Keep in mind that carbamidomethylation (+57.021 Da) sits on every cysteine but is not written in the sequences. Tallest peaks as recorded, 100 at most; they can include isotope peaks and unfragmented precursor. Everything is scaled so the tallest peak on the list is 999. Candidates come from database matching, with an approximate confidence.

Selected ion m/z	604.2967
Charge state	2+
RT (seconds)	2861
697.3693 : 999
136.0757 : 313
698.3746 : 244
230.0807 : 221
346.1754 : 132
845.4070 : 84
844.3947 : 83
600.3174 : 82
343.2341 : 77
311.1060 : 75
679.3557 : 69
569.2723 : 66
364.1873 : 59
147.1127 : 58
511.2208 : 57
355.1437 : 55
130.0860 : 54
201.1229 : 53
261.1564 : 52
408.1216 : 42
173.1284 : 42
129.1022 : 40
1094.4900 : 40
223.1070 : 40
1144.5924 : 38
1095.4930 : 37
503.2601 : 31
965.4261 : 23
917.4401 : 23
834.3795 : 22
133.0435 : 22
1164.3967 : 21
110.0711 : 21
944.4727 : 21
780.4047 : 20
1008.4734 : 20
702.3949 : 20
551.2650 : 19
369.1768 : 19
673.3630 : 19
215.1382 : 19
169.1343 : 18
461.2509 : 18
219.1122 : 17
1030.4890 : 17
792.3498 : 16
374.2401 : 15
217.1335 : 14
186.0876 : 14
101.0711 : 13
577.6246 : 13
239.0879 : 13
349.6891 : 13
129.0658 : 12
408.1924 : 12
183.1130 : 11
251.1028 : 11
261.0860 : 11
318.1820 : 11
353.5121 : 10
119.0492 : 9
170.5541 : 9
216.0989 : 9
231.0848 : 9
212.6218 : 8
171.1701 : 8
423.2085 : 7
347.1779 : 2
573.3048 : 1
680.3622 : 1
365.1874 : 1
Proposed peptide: LSYM(+15.99)PPCPVK
Match confidence: near certain, 99%
PTMs: oxidation on M4
Elemental formula: C54H86N12O15S2
Intensity explained: 71%
Backbone bonds with an ion: 8 of 9
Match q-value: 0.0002
Observed mass: 1206.579 Da
Order not shown by the fragments: P8-V9
Assigned peaks: y1 147.1127 | y3 343.2341 | y4 503.2601 | y5 600.3174 | y6 697.3693 | y7 844.3947 | y9 1094.4900 | b2 201.1229 | b3 364.1873 | b4 511.2208 | y1-H2O 129.1022 | y1-NH3 130.0860 | y7-CH4SO 780.4047 | b2-H2O 183.1130 | b3-H2O 346.1754 | a2 173.1284 | int SY-CO 223.1070 | int SY 251.1028 | int YM(+15.99) 311.1060 | int PPC 355.1437 | int PPCPV 551.2650 | imm(C(cam)) 133.0435 | imm(Y) 136.0757 | b3-H2O isotope 347.1779 | b3 isotope 365.1874 | y6 isotope 698.3746 | y9 isotope 1095.4930

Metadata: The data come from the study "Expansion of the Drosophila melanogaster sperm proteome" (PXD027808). The sample is from Drosophila melanogaster. Sample conditions: strain: w1118; material: sperm from seminal vesicles; time: 7 days old; medium: cornmeal medium. Protein digestion was performed with trypsin. The instrument in this experiment was Q Exactive.